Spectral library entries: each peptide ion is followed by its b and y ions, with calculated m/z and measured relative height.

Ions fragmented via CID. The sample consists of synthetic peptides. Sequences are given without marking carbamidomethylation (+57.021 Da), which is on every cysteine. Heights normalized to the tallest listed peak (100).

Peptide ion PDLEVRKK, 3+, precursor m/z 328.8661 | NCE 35
```text
[147.1128,8%] y1
[213.0870,17%] b2
[265.6923,100%] y4^2+
[386.7556,28%] y6^2+
[419.7427,30%] b7^2+
[444.2691,40%] y7^2+
[455.2137,43%] b4
```

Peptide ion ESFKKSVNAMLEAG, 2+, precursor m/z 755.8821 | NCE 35
```text
[276.1190,6%] y3
[364.1503,1%] b3
[389.2031,4%] y4
[460.7455,1%] b8^2+
[492.2453,4%] b4
[496.2640,7%] b9^2+
[510.2632,11%] y10^2+
[520.2435,10%] y5
[561.7842,6%] b10^2+
[574.3106,6%] y11^2+
[591.2807,3%] y6
[618.3263,36%] b11^2+
[620.3402,11%] b5
[647.8448,16%] y12^2+
[682.8476,100%] b12^2+
[691.3608,30%] y13^2+
[705.3236,21%] y7
[707.3723,29%] b6
[718.3661,93%] b13^2+
[804.3920,6%] y8
[806.4407,16%] b7
[891.4241,6%] y9
[920.4836,17%] b8
[991.5208,16%] b9
[1019.5190,33%] y10
[1122.5612,23%] b10
[1147.6140,3%] y11
[1235.6453,17%] b11
```

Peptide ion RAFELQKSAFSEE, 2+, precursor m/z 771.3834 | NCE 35
```text
[277.1030,4%] y2
[364.1351,9%] y3
[373.2032,1%] b6^2+
[375.2139,9%] b3
[399.1874,1%] y7^2+
[437.2507,2%] b7^2+
[463.2167,3%] y8^2+
[480.7667,5%] b8^2+
[504.2565,39%] b4
[511.2035,18%] y4
[516.2853,7%] b9^2+
[519.7587,3%] y9^2+
[582.2406,7%] y5
[584.2800,6%] y10^2+
[589.8195,17%] b10^2+
[617.3406,37%] b5
[633.3355,15%] b11^2+
[657.8143,10%] y11^2+
[669.2726,12%] y6
[693.3328,4%] y12^2+
[697.8568,95%] b12^2+
[745.3992,100%] b6
[797.3676,19%] y7
[873.4941,78%] b7
[925.4261,8%] y8
[960.5261,17%] b8
[1031.5632,39%] b9
[1038.5103,10%] y9
[1167.5529,1%] y10
[1178.6317,19%] b10
[1265.6637,4%] b11
[1314.6212,2%] y11
[1385.6583,1%] y12
[1394.7063,1%] b12
```

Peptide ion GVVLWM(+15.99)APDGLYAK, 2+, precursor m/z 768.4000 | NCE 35
```text
[218.1499,1%] y2
[256.1656,14%] b3
[369.2496,15%] b4
[381.2133,21%] y3
[382.2029,3%] y7^2+
[494.2973,2%] y4
[551.3188,30%] y5
[555.3289,27%] b5
[584.2788,29%] y10^2+
[640.8208,58%] y11^2+
[666.3457,3%] y6
[690.3550,42%] y12^2+
[702.3643,52%] b6
[739.8892,2%] y13^2+
[763.3985,5%] y7
[773.4014,2%] b7
[834.4356,100%] y8
[870.4542,1%] b8
[981.4710,95%] y9
[985.4811,4%] b9
[1042.5027,2%] b10
[1155.5867,20%] b11
[1167.5503,77%] y10
[1280.6344,15%] y11
[1318.6500,14%] b12
[1379.7028,1%] y12
[1389.6871,10%] b13
```

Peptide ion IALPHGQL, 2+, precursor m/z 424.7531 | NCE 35
```text
[132.1019,3%] y1
[185.1284,48%] b2
[295.1765,1%] b6^2+
[298.2125,18%] b3
[317.1819,2%] y3
[332.6925,26%] y6^2+
[359.2057,20%] b7^2+
[368.2110,9%] y7^2+
[395.2653,2%] b4
[454.2408,6%] y4
[532.3242,5%] b5
[551.2936,65%] y5
[589.3456,1%] b6
[664.3777,100%] y6
[717.4042,11%] b7
[735.4148,23%] y7
```

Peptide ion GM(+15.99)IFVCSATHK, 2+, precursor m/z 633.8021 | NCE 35
```text
[205.0641,17%] b2
[272.1479,2%] y5^2+
[284.1717,7%] y2
[318.1482,23%] b3
[352.1632,7%] y6^2+
[385.2194,12%] y3
[401.6974,5%] y7^2+
[456.2565,10%] y4
[465.2166,14%] b4
[475.2317,11%] y8^2+
[531.7737,70%] y9^2+
[543.2885,25%] y5
[560.7493,6%] b10^2+
[564.2850,23%] b5
[605.2914,17%] y10^2+
[703.3192,92%] y6
[724.3157,6%] b6
[802.3876,82%] y7
[811.3477,5%] b7
[882.3848,6%] b8
[949.4560,100%] y8
[983.4325,5%] b9
[1062.5400,39%] y9
[1120.4915,18%] b10
```

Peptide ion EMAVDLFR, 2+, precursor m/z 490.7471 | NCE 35
```text
[175.1190,5%] y1
[261.0904,3%] b2
[322.1874,29%] y2
[332.1275,2%] b3
[360.7056,6%] y6^2+
[431.1959,2%] b4
[435.2714,14%] y3
[550.2984,100%] y4
[649.3668,10%] y5
[720.4039,12%] y6
```

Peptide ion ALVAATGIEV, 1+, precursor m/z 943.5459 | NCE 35
```text
[355.2340,1%] b4
[426.2711,4%] b5
[518.2820,11%] y5
[527.3188,10%] b6
[584.3402,22%] b7
[589.3192,9%] y6
[660.3563,8%] y7
[697.4243,100%] b8
[759.4247,6%] y8
[826.4669,89%] b9
[872.5088,2%] y9
```

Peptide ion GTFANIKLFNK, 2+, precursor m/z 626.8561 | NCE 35
```text
[261.1557,25%] y2
[306.1448,5%] b3
[325.2052,2%] y5^2+
[366.7056,5%] b7^2+
[377.1819,8%] b4
[408.2242,33%] y3
[423.2476,3%] b8^2+
[438.7687,10%] y7^2+
[474.2873,27%] y8^2+
[491.2249,6%] b5
[496.7818,4%] b9^2+
[521.3082,43%] y4
[547.8215,100%] y9^2+
[553.8033,2%] b10^2+
[598.3453,69%] y10^2+
[604.3090,39%] b6
[649.4032,51%] y5
[732.4039,3%] b7
[762.4872,32%] y6
[845.4880,24%] b8
[876.5302,45%] y7
[947.5673,31%] y8
[992.5564,26%] b9
[1094.6357,12%] y9
[1106.5994,21%] b10
```